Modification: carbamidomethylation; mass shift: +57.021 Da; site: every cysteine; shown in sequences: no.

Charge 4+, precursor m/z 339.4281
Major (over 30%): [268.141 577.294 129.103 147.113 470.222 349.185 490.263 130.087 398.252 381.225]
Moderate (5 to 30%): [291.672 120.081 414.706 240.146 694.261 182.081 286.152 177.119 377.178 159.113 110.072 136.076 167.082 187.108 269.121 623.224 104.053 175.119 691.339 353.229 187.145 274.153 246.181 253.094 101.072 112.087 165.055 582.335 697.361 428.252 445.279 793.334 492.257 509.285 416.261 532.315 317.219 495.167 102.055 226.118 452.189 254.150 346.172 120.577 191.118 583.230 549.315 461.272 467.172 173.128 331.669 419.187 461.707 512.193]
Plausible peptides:
1. ERLQMDHQAVK (0.99)
PTMs: none | Molecular formula: C56H95N19O18S | Error: +0.7 ppm | Bonds covered: 8 of 10 | Source protein: 5'-3' exoribonuclease 1 (XRN1, P22147) | Neutral mass: 1353.683 Da
Peak assignments:
imm. Q 101.072
a1 102.055
imm. M 104.053
imm. H 110.072
imm. R-NH3 112.087
y1-H2O 129.103
y1-NH3 130.087
y1 147.113
y3^2 159.113
b3-H2O^2 191.118
y2 246.181
internal-DH 253.094
b2-H2O 268.141
b2 286.152
y5^2 291.672
y3 317.219
y6^2 349.185
b3-H2O 381.225
internal-RLQ 398.252
y7^2 414.706
y4-NH3 428.252
y4 445.279
internal-DHQA 452.189
y8-NH3^2 470.222
b4-H2O 509.285
internal-QMDH 512.193
y5 582.335
y6 697.361

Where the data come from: Sampled organism(s): Saccharomyces cerevisiae. FLAG-tagged Xrn1 interactome affinity purified from yeast, separated by SDS-PAGE, in-gel trypsin digestion, LC-MS/MS on Q Exactive. Experimental condition: treatment: anti-FLAG pull-down (bait Xrn1-FLAG); extract: SDS-PAGE in-gel tryptic digest. Digestion of the proteins employed trypsin. Acquisition: HCD on Q Exactive.